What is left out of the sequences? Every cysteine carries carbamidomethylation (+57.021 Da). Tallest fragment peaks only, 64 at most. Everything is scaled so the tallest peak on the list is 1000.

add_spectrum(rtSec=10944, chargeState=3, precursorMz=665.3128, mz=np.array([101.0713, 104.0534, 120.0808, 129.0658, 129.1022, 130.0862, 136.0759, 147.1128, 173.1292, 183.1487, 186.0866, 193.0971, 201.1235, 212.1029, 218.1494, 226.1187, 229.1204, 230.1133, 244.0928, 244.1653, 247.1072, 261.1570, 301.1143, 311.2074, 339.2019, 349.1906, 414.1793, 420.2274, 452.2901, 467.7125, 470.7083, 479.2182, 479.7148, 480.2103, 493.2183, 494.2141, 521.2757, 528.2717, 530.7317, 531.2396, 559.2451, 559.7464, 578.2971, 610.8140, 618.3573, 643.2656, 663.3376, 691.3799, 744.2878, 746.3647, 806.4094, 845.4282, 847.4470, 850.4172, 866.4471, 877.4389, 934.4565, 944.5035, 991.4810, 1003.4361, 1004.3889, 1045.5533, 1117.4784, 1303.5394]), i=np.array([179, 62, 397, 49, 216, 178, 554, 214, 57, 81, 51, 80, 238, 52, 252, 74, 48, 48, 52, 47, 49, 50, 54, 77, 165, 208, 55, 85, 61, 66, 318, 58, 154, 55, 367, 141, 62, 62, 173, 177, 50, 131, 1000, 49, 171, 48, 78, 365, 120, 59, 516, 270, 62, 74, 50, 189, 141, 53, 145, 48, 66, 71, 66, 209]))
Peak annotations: GA-CO internal (101.0713), imm(M) (104.0534), GA internal (129.0658), y1-H2O (129.1022), y1-NH3 (130.0862), y1 (147.1128), GGA internal (186.0866), y2-NH3 (201.1235), GTA-H2O internal (212.1029), y2 (218.1494), DI internal (229.1204), GTA internal (230.1133), GAD internal (244.0928), GGAD internal (301.1143), y3 (349.1906), y4 (420.2274), y5 (521.2757), y6 (578.2971), y7 (691.3799), y8 (806.4094), y9 (877.4389), y10 (934.4565), y11 (991.4810), b9 (1003.4361), b11 (1117.4784), b13 (1303.5394)
Best match: (carb)-PGAICSLTCGGADIGTAMAK (confidence 0.99)
Modified residues: carbamylation on the N-terminus
Protein match: Alpha-aminoadipic semialdehyde dehydrogenase (ALDH7A1, P49419)
Protein positions: 244-263
Residues whose order the peaks leave open: P1-C9

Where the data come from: Species sampled: Homo sapiens. Conditions of this sample: method: Q Exactive, LC-MS/MS. Fragmentation method: HCD.